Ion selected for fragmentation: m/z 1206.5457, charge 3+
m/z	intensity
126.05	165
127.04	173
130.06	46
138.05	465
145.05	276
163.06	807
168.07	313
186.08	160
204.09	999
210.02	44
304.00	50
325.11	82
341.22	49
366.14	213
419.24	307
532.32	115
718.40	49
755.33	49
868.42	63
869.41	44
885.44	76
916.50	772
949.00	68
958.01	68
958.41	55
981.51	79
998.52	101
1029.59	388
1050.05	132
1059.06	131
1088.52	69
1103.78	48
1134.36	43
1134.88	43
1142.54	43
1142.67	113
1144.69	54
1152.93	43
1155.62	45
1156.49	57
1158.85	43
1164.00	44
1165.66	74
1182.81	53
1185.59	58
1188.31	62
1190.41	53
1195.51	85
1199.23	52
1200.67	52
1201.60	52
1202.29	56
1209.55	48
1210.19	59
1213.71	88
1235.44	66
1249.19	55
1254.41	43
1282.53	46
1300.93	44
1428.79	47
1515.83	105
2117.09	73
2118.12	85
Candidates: no peptide assigned
Observed mass: 3616.615 Da

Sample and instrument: Taxon: Homo sapiens. The sample: material: oocyte (single cell); time: germinal vesicle stage; treatment: none (immature). The sample was digested using trypsin. Spectra were recorded on Q Exactive HF using HCD fragmentation.